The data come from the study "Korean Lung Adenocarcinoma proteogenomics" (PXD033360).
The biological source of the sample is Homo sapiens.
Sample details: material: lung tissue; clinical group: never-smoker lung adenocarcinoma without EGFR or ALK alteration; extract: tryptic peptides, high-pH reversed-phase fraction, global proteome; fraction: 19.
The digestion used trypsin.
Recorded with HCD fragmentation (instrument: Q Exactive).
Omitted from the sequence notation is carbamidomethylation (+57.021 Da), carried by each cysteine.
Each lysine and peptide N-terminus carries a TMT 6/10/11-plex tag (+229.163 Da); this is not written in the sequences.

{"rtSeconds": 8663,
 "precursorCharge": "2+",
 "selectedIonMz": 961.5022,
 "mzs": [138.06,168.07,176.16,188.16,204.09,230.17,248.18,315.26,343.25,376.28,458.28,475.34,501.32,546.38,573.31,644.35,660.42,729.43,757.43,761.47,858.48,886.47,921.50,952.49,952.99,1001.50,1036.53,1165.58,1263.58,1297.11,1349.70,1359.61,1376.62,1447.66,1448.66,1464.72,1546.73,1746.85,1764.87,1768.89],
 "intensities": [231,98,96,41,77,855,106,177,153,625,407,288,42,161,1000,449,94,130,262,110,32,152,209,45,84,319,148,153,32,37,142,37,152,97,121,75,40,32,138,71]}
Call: LDDAIEDCTNAVK 99%
Elemental formula: C75[13C]8H138N18[15N]2O29S | Monoisotopic mass: 1920.9868 Da | Share of listed intensity explained: 86% | Cleavages seen: 12 of 12 | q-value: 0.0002 | Taxon: Homo sapiens | Measured neutral mass: 1920.990 Da
What each peak is: 573.31 [b3], 230.17 [cleaved tag], 376.28 [y1], 644.35 [b4], 458.28 [b2], 1001.50 [b7], 475.34 [y2], 757.43 [b5], 921.50 [y6], 315.26 [a1], 546.38 [y3], 343.25 [b1], 1165.58 [y8], 886.47 [b6], 1376.62 [b10], 1036.53 [y7], 1349.70 [y10], 729.43 [a5], 1448.66 [b11 iso1], 761.47 [y5], 1447.66 [b11], 660.42 [y4], 952.99 [p-NH3^2], 1464.72 [y11], 952.49 [p-H2O^2], 1546.73 [b12], 858.48 [a6]